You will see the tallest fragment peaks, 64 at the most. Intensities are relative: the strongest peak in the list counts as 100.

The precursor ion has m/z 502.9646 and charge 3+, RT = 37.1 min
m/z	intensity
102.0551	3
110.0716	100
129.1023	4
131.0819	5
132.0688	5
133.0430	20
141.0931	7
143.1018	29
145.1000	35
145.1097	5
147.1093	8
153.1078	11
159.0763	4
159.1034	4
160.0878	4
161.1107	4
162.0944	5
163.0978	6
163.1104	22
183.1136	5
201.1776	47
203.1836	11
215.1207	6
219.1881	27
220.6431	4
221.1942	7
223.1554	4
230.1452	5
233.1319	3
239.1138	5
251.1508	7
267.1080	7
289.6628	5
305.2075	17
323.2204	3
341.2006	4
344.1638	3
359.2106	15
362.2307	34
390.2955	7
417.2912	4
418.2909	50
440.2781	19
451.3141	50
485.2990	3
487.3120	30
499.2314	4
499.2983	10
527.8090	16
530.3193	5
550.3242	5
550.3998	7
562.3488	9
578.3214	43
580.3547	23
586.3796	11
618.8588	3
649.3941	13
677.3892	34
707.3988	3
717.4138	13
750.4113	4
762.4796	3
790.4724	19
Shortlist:
1. (+304.21)-LC(+57.02)VLHEK(+304.21): 99%
PTMs: an iTRAQ 8-plex tag on the N-terminus, carbamidomethylation on C2 and an iTRAQ 8-plex tag on K7; Elemental formula: C53[13C]14H115N17[15N]2O17S; Calculated monoisotopic mass: 1505.8849 Da; Matched intensity: 49%; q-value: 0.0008; Precursor neutral mass: 1505.872 Da
Labelled peaks:
451.31  y1
580.35  y2
717.41  y3
359.21  y3²⁺
418.29  b1
578.32  b2
677.39  b3
790.47  b4
562.35  y2-H2O
390.30  a1
550.32  a2
649.39  a3
762.48  a4
239.11  int. HE-CO
267.11  int. HE
102.06  imm(E)
110.07  imm(H)
133.04  imm(C(cam))
305.21  whole tag

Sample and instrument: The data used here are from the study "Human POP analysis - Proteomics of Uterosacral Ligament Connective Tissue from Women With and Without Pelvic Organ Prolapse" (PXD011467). The analysed material came from Homo sapiens. The sample: material: uterosacral ligament connective tissue. Proteins were proteolysed with trypsin. The measurements were made on Q Exactive.